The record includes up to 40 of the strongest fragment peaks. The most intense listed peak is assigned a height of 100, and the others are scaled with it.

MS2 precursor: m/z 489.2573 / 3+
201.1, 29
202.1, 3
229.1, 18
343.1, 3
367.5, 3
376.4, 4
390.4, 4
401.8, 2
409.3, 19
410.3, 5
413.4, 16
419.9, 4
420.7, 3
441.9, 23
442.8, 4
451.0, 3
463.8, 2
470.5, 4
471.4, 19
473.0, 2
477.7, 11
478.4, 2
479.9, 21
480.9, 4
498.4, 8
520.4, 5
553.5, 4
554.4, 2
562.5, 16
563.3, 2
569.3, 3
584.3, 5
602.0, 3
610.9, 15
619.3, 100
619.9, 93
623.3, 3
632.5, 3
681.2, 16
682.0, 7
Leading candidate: DINQIMQTLPHR
Probability: 99%
Alternative assignments: n/a
Molecular formula: C62H104N20O19S
Monoisotopic mass: 1464.7507 Da
Mass error: -0.5 ppm
Matched intensity: 54%
Cleavages seen: 7 of 11
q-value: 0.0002
Protein: 3-hydroxyacyl-[acyl-carrier-protein] dehydratase (CHLRE_03g208050v5, A0A2K3DYV4)
Residues: 56-67
Observed mass: 1464.750 Da
Order taken from the database: D1-I2, T8-L9, P10-R12
Labelled peaks:
201.1, 29 [a2]
202.1, 3 [?]
229.1, 18 [b2]
343.1, 3 [b3]
367.5, 3 [?]
376.4, 4 [y6++]
390.4, 4 [?]
401.8, 2 [?]
409.3, 19 [y3]
410.3, 5 [y3 isotope]
413.4, 16 [b7-H2O++ or y10+++]
419.9, 4 [?]
420.7, 3 [?]
441.9, 23 [y7++]
442.8, 4 [?]
451.0, 3 [?]
463.8, 2 [?]
470.5, 4 [?]
471.4, 19 [b4]
473.0, 2 [?]
477.7, 11 [?]
478.4, 2 [?]
479.9, 21 [?]
480.9, 4 [?]
498.4, 8 [y8++]
520.4, 5 [?]
553.5, 4 [?]
554.4, 2 [?]
562.5, 16 [y9++]
563.3, 2 [?]
569.3, 3 [?]
584.3, 5 [b5]
602.0, 3 [?]
610.9, 15 [?]
619.3, 100 [y10++]
619.9, 93 [?]
623.3, 3 [y5]
632.5, 3 [?]
681.2, 16 [?]
682.0, 7 [?]

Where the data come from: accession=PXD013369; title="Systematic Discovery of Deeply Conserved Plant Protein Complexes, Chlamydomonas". Taxon: Chlamydomonas reinhardtii. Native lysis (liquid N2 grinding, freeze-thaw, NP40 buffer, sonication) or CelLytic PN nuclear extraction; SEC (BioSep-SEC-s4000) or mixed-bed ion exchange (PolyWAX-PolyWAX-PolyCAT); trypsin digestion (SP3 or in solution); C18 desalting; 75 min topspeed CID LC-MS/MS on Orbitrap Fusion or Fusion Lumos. The sample: run type: fraction series; strain: UTEX 2337 (cell wall-less); material: whole cells; extract: nuclear extract (CelLytic PN kit); method: size exclusion fractionation (BioSep-SEC-s4000), Orbitrap Fusion; fraction: 27. Digestion enzyme: trypsin. Fragment masses are of low resolution, good to about 0.5 m/z.